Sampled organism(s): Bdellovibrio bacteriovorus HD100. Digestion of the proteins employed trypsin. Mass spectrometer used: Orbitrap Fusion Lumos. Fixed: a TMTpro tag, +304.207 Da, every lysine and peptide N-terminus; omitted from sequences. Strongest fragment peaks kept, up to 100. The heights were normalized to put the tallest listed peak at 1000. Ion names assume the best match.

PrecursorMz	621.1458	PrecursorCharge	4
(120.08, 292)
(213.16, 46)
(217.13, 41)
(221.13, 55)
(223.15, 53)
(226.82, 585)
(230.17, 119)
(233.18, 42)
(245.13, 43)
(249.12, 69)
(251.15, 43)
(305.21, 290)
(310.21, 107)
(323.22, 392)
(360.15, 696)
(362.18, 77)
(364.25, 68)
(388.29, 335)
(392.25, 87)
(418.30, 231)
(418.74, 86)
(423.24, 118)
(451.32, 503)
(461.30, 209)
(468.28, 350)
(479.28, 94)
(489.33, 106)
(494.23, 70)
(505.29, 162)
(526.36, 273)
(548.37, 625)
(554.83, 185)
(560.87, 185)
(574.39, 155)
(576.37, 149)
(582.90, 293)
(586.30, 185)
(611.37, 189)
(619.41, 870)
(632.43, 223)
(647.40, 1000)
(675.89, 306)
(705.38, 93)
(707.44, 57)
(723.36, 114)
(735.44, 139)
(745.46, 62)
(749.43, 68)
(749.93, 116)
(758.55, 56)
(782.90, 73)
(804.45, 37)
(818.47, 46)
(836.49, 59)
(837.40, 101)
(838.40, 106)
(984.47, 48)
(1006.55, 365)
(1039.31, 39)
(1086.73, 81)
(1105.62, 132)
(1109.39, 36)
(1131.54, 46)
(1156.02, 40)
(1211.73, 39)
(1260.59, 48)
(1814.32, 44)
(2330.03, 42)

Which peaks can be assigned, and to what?
| m/z | ion |
|---|---|
| 451.32 | y1 |
| 619.41 | y3 |
| 310.21 | y3^2+ |
| 526.36 | y4^2+ |
| 582.90 | y5^2+ |
| 632.43 | y6^2+ |
| 418.30 | b1 |
| 489.33 | b2 |
| 576.37 | b3 |
| 647.40 | b4 |
| 1006.55 | b7 |
| 1105.62 | b8 |
| 574.39 | y5-NH3^2+ |
| 548.37 | a3 |
| 213.16 | internal-VI |
| 217.13 | internal-PF-CO |
| 245.13 | internal-PF |
| 360.15 | internal-PFD |
| 758.55 | internal-IVIK |
| 120.08 | immonium F |
| 305.21 | whole tag |

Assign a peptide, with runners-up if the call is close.
IASAPFDVIVIKPAK
Confidence in the match: very strong